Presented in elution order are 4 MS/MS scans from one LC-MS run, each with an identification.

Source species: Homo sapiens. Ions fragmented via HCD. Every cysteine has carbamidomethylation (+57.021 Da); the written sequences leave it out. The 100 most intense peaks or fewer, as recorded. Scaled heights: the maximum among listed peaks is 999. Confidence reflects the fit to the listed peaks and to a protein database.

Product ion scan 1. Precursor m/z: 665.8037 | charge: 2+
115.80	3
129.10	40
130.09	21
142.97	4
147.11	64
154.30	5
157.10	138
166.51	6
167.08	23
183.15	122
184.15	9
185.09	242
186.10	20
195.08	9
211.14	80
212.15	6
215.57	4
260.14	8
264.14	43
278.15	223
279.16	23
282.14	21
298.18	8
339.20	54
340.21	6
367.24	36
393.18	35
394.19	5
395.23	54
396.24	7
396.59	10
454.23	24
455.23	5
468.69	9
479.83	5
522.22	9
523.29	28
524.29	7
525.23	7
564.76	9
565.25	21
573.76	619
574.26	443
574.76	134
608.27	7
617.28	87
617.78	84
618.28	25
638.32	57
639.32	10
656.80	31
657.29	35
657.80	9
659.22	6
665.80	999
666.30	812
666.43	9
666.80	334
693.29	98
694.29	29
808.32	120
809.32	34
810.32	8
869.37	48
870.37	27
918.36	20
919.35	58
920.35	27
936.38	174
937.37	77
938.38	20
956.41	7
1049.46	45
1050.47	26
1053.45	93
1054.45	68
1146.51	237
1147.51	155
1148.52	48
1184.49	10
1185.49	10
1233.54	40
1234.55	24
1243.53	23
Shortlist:
#1 PSPIQDGNEDMK: confident
Error: +4.3 ppm
Source protein: Calcium/calmodulin-dependent protein kinase type IV (CAMK4, Q16566)
Organism: Homo sapiens
Order not shown by the fragments: G7-N8
Peak assignments: y1-H2O (129.10), y1-NH3 (130.09), y1 (147.11), a2 (157.10), b2-H2O (167.08), int PI-CO (183.15), int PI-CO M+1 (184.15), b2 (185.09), b2 M+1 (186.10), int PI (211.14), int PI M+1 (212.15), y2-H2O (260.14), b3-H2O (264.14), y2 (278.15), y2 M+1 (279.16), b3 (282.14), int SPI (298.18), int PIQ (339.20), int PIQ M+1 (340.21), a4 (367.24), y3 (393.18), b4 (395.23), b4 M+1 (396.24), int PIQD (454.23), int PIQD M+1 (455.23), y8++ (468.69), y4 (522.22), b5 (523.29), b5 M+1 (524.29), y9++ (525.23), y10-H2O++ (564.76), y10-NH3++ (565.25), y10++ (573.76), y10++ M+1 (574.26), y10++ M+2 (574.76), y11-H2O++ (608.27), y11++ (617.28), y11++ M+1 (617.78), y11++ M+2 (618.28), b6 (638.32), b6 M+1 (639.32), p-H2O++ (656.80), p-NH3++ (657.29), p-NH3++ M+1 (657.80), p++ (665.80), p++ M+1 (666.30), p++ M+2 (666.80), y6 (693.29), y6 M+1 (694.29), y7 (808.32), y7 M+1 (809.32), y7 M+2 (810.32), y8-H2O (918.36), y8-NH3 (919.35), y8-NH3 M+1 (920.35), y8 (936.38), y8 M+1 (937.37), y8 M+2 (938.38), y9 (1049.46), y9 M+1 (1050.47), b10 (1053.45), b10 M+1 (1054.45), y10 (1146.51), y10 M+1 (1147.51), y10 M+2 (1148.52), b11 (1184.49), b11 M+1 (1185.49), y11 (1233.54), y11 M+1 (1234.55)

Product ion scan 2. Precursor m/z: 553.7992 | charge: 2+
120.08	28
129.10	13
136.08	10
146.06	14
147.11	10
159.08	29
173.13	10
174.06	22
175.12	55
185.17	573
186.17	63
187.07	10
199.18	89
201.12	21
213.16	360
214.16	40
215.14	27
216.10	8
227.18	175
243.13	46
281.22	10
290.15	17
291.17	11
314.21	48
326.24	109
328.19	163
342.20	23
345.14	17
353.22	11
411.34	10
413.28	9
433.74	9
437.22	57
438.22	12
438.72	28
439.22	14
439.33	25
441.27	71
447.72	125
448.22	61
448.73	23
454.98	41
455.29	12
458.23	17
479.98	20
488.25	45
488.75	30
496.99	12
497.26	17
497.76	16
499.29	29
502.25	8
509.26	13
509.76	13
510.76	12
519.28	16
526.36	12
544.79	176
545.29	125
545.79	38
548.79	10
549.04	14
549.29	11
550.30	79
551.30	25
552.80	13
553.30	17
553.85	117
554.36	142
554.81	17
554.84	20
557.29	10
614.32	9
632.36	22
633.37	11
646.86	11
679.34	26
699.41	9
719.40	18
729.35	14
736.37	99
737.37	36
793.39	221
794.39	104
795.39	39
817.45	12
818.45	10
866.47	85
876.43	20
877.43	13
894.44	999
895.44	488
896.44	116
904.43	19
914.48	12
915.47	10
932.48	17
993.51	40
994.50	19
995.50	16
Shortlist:
#1 LVTGGELFDR: confident
Error: +6.4 ppm
Order not shown by the fragments: none
Peak assignments: immonium F (120.08), int TG (159.08), int VT-CO (173.13), y1 (175.12), a2 (185.17), a2 M+1 (186.17), int GE (187.07), int VT (201.12), b2 (213.16), b2 M+1 (214.16), int EL-CO (215.14), int TGG (216.10), int EL (243.13), y2 (290.15), b3 (314.21), int TGGE (345.14), b4-H2O (353.22), y3 (437.22), y3 M+1 (438.22), y8-H2O++ (438.72), y8-H2O++ M+1 (439.22), y8++ (447.72), y8++ M+1 (448.22), y8++ M+2 (448.73), y9-H2O++ (488.25), y9-H2O++ M+1 (488.75), y9++ (497.26), y9++ M+1 (497.76), p-H2O++ (544.79), p-H2O++ M+1 (545.29), p-H2O++ M+2 (545.79), y4 (550.30), y4 M+1 (551.30), b6 (557.29), y5 (679.34), y6 (736.37), y6 M+1 (737.37), y7 (793.39), y7 M+1 (794.39), y7 M+2 (795.39), b8 (817.45), b8 M+1 (818.45), y8-H2O (876.43), y8-H2O M+1 (877.43), y8 (894.44), y8 M+1 (895.44), y8 M+2 (896.44), b9 (932.48), y9 (993.51), y9 M+1 (994.50)

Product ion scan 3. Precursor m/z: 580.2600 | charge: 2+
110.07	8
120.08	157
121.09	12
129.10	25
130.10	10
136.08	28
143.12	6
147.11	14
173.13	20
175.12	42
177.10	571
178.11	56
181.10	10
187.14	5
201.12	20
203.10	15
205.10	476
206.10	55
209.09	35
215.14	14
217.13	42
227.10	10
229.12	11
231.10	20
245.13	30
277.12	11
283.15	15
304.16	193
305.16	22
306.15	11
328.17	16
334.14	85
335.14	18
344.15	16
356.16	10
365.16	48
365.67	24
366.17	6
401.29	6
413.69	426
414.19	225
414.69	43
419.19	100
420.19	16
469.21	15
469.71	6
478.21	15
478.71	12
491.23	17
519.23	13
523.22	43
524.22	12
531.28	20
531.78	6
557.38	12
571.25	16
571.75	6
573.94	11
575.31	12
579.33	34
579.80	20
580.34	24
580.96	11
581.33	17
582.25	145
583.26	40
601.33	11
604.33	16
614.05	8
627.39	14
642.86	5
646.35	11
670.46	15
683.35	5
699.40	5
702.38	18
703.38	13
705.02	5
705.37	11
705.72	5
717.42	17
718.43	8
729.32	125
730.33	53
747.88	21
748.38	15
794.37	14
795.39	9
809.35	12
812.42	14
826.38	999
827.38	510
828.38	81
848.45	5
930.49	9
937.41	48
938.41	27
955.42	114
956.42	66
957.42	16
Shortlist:
#1 GFEPFYDER: confident
Error: +6.3 ppm
Source protein: Calcium/calmodulin-dependent protein kinase type IV (CAMK4, Q16566)
Organism: Homo sapiens
Order not shown by the fragments: G1-F2
Peak assignments: immonium F (120.08), immonium F M+1 (121.09), immonium Y (136.08), y1 (175.12), a2 (177.10), a2 M+1 (178.11), b2 (205.10), b2 M+1 (206.10), int EP-H2O (209.09), int PF-CO (217.13), int EP (227.10), int PF (245.13), int FE (277.12), y2 (304.16), y2 M+1 (305.16), a3 (306.15), b3 (334.14), b3 M+1 (335.14), y5-H2O++ (356.16), y5++ (365.16), y5++ M+1 (365.67), y6++ (413.69), y6++ M+1 (414.19), y6++ M+2 (414.69), y3 (419.19), y3 M+1 (420.19), y7-H2O++ (469.21), y7-H2O++ M+1 (469.71), y7++ (478.21), y7++ M+1 (478.71), int PFYD (523.22), int PFYD M+1 (524.22), p-H2O++ (571.25), p-H2O++ M+1 (571.75), y4 (582.25), y4 M+1 (583.26), y5 (729.32), y5 M+1 (730.33), y6-NH3 (809.35), y6 (826.38), y6 M+1 (827.38), y6 M+2 (828.38), y7-H2O (937.41), y7-H2O M+1 (938.41), y7 (955.42), y7 M+1 (956.42), y7 M+2 (957.42)

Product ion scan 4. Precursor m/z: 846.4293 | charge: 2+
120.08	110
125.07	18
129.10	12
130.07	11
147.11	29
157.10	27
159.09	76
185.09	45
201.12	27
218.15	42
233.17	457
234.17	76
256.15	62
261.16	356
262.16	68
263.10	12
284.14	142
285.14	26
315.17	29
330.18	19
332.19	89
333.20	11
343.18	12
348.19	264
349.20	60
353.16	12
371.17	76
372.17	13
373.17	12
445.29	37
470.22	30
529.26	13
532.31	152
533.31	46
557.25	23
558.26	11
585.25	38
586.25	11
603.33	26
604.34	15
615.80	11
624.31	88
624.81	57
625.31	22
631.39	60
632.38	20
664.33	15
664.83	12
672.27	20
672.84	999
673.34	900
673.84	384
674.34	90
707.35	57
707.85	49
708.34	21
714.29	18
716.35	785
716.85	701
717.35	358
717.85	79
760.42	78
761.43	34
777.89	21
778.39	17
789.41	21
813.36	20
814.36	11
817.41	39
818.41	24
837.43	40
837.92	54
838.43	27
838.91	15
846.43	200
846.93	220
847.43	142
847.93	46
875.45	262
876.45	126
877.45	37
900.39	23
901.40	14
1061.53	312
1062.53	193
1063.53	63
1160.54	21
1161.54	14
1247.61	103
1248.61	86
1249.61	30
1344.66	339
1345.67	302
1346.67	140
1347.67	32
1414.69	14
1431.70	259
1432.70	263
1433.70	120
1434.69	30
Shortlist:
#1 FISPWWDEVSLNAK: confident
Error: +5.0 ppm
Source protein: Calcium/calmodulin-dependent protein kinase type IV (CAMK4, Q16566)
Organism: Homo sapiens
Order not shown by the fragments: F1-I2, E8-V9, S10-L11
Peak assignments: immonium F (120.08), y1-H2O (129.10), y1 (147.11), int SP-CO (157.10), immonium W (159.09), int SP (185.09), y2-NH3 (201.12), y2 (218.15), a2 (233.17), a2 M+1 (234.17), int PW-CO (256.15), b2 (261.16), b2 M+1 (262.16), int PW (284.14), int PW M+1 (285.14), y3-NH3 (315.17), b3-H2O (330.18), y3 (332.19), y3 M+1 (333.20), b3 (348.19), b3 M+1 (349.20), int SPW-H2O (353.16), int SPW (371.17), int SPW M+1 (372.17), int WW (373.17), int PWW (470.22), y5 (532.31), y5 M+1 (533.31), int SPWW (557.25), int SPWW M+1 (558.26), int PWWD (585.25), int PWWD M+1 (586.25), y10-NH3++ (615.80), y10++ (624.31), y10++ M+1 (624.81), y10++ M+2 (625.31), y11++ (672.84), y11++ M+1 (673.34), y11++ M+2 (673.84), y11++ M+3 (674.34), y12-H2O++ (707.35), y12-H2O++ M+1 (707.85), y12-H2O++ M+2 (708.34), int PWWDE (714.29), y12++ (716.35), y12++ M+1 (716.85), y12++ M+2 (717.35), y12++ M+3 (717.85), y7 (760.42), y7 M+1 (761.43), a6 (789.41), int PWWDEV (813.36), int PWWDEV M+1 (814.36), b6 (817.41), b6 M+1 (818.41), p-H2O++ (837.43), p-H2O++ M+1 (837.92), p-H2O++ M+2 (838.43), p++ (846.43), p++ M+1 (846.93), p++ M+2 (847.43), p++ M+3 (847.93), y8 (875.45), y8 M+1 (876.45), y8 M+2 (877.45), y9 (1061.53), y9 M+1 (1062.53), y9 M+2 (1063.53), b9 (1160.54), b9 M+1 (1161.54), y10 (1247.61), y10 M+1 (1248.61), y10 M+2 (1249.61), y11 (1344.66), y11 M+1 (1345.67), y11 M+2 (1346.67), y11 M+3 (1347.67), y12 (1431.70), y12 M+1 (1432.70), y12 M+2 (1433.70), y12 M+3 (1434.69)